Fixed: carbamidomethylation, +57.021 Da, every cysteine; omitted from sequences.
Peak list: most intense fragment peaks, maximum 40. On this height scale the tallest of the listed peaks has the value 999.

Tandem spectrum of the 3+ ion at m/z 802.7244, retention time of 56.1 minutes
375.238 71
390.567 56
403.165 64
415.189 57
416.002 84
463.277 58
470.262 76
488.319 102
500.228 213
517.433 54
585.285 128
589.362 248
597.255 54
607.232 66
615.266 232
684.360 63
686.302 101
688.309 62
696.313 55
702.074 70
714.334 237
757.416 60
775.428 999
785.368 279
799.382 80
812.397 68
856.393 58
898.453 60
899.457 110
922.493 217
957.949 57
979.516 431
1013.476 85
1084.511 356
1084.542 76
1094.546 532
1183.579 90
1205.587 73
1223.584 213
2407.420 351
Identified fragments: 375.24: y3 | 488.32: y4 | 589.36: y5 | 775.43: y7 | 922.49: y8 | 979.52: y9 | 1094.55: y10 | 1223.58: y11 | 500.23: b5 | 615.27: b6 | 714.33: b7 | 785.37: b8 | 898.45: b9 | 1013.48: b10 | 1084.51: b11 | 1183.58: b12 | 757.42: y7-H2O | 1205.59: y11-H2O | 597.26: b6-H2O | 696.31: b7-H2O
Match: VGDEVDVALDAVEDGFGETLLSR, probability 0.99
PTMs: none
Bonds covered: 15 of 22
Protein's organism: Escherichia coli
Measured neutral mass: 2405.151 Da
Termini: one end was not made by the enzyme

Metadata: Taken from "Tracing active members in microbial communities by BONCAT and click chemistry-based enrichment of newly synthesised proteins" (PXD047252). Species in the dataset: Saccharomyces cerevisiae and Escherichia coli str. K-12 substr. W3110. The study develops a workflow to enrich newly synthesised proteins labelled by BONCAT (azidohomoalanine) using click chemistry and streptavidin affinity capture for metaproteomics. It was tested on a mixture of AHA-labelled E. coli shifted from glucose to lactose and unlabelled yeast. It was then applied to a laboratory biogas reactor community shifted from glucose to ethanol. Conditions of this sample: extract: newly synthesised protein eluate (amino acid-blocked streptavidin beads). The digest was prepared with trypsin. MS used: Bruker Daltonics timsTOF series.